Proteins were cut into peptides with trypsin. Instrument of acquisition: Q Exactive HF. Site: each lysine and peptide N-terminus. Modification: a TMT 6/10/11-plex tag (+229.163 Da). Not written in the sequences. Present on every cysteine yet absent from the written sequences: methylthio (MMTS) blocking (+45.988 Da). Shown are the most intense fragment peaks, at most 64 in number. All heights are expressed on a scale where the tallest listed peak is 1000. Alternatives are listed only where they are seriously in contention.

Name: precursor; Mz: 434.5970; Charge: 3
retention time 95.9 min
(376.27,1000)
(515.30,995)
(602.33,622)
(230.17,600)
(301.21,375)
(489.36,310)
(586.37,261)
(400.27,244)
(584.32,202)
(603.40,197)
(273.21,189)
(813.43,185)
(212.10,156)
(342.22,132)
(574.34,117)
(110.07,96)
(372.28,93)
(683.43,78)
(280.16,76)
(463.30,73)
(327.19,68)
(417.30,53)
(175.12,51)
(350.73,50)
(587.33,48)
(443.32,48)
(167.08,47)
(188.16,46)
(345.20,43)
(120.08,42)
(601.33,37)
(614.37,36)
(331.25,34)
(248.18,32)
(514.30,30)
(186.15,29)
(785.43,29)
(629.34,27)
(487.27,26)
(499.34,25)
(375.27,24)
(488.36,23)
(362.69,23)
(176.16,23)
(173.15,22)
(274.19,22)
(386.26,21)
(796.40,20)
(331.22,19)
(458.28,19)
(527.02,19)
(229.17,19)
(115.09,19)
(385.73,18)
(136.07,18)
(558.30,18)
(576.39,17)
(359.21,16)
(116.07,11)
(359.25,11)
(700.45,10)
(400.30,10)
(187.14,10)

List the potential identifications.
AVDSPNIK
Confidence in the match: near certain

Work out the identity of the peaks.
PN internal = 212.10 | whole tag = 230.17 | a1+ = 273.21 | b1+ = 301.21 | y4-NH3++ = 342.22 | y4++ = 350.73 | y1-NH3+ = 359.25 | a2+ = 372.28 | y1+ = 376.27 | y5-NH3++ = 385.73 | b2+ = 400.27 | y2+ = 489.36 | b3+ = 515.30 | a4+ = 574.34 | b4-H2O+ = 584.32 | y3-NH3+ = 586.37 | b4+ = 602.33 | y3+ = 603.40 | y4-NH3+ = 683.43 | y4+ = 700.45 | a6+ = 785.43 | b6-NH3+ = 796.40 | b6+ = 813.43